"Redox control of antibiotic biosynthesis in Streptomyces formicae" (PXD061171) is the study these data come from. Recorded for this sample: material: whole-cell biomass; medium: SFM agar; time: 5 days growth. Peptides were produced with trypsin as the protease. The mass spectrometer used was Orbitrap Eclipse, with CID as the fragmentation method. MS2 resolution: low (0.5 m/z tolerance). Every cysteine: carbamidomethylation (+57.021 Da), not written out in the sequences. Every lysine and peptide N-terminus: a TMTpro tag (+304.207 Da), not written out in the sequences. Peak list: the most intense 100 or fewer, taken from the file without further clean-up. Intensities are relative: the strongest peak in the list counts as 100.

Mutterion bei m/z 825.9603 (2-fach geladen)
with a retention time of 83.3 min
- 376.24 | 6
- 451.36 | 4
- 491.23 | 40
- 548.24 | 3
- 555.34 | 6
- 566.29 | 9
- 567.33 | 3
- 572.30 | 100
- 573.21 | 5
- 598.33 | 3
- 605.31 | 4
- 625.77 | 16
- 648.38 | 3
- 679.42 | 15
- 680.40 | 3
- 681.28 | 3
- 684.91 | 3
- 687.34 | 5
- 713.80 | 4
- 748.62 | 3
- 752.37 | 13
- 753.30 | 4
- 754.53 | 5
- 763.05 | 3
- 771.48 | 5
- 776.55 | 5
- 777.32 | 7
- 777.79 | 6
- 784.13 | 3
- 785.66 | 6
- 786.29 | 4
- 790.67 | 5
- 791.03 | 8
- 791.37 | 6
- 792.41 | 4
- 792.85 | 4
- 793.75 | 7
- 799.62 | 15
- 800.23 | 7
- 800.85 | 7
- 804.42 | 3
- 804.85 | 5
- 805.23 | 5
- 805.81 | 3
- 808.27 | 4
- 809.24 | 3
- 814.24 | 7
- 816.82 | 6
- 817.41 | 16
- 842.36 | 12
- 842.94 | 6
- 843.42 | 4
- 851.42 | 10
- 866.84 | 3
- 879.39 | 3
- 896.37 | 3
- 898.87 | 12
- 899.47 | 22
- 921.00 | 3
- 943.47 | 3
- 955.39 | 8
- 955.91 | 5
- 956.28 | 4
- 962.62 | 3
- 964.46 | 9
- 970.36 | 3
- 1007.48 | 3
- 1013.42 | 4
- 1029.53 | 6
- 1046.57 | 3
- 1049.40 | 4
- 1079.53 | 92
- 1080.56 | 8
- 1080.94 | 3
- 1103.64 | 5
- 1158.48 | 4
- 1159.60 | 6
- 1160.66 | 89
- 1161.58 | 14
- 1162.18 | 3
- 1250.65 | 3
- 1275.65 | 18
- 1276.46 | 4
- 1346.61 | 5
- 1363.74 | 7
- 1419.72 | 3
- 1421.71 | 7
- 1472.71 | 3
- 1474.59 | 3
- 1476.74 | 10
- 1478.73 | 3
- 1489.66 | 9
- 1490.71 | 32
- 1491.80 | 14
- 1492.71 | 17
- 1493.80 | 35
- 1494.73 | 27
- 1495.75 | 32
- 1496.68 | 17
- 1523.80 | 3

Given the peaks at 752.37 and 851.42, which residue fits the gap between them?
Spacing 99.05 -> valine (V), residue mass 99.07.

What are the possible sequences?
* ADGGFVLDNGLLR	confident, 99%

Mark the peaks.
b1 376.24
b2 491.23
b3 548.24
y5-17 555.34
y5 572.30
y5 13C 573.21
b4 605.31
y6 687.34
b5 752.37
b5 13C 753.30
b6 851.42
y8 899.47
b7 964.46
y9-17 1029.53
y9 1046.57
b8 1079.53
b8 13C 1080.56
y10 1103.64
y11 1160.66
y11 13C 1161.58
b10 1250.65
y12 1275.65
y12 13C 1276.46
b11-17 1346.61
b11 1363.74
b12 1476.74